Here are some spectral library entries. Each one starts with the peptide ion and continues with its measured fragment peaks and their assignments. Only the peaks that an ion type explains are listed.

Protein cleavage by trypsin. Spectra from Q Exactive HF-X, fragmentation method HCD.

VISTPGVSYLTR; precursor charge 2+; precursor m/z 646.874
136.078;465 [Y immonium] 175.122;119 [y1] 185.167;999 [a2] 213.163;500 [b2] 282.186;143 [b3-H2O] 300.194;94 [b3]
383.234;117 [b4-H2O] 446.754;380 [y8 2+] 639.355;142 [y5] 795.445;123 [y7] 892.500;952 [y8] 993.550;96 [y9]
1080.582;765 [y10]
Probability correct: 0.99

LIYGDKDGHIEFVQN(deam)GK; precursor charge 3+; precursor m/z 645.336
129.104;661 [y1-H2O] 136.078;195 [Y immonium] 147.115;140 [y1] 199.183;999 [a2] 204.137;638 [y2] 227.178;315 [b2]
319.165;260 [y3] 569.947;178 [y15 3+] 686.859;89 [y12 2+] 693.365;105 [y6] 772.880;196 [y14 2+] 822.412;159 [y7]
845.407;88 [b8-NH3] 854.413;519 [y15 2+] 935.497;82 [y8]
Probability correct: 0.99

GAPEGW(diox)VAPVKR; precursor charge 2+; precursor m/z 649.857
175.122;202 [y1] 226.122;65 [b3] 284.128;119 [internal PEG] 412.189;68 [b5] 472.777;81 [y8 2+] 499.340;248 [y4]
502.201;283 [internal PEGW(diox)] 570.381;383 [y5] 576.818;301 [y10-H2O 2+] 585.825;999 [y10 2+] 601.270;95 [internal PEGW(diox)V] 630.257;47 [b6]
669.450;505 [y6] 887.524;95 [y7] 944.544;303 [y8] 1073.582;94 [y9] 1170.648;47 [y10]
Probability correct: 0.90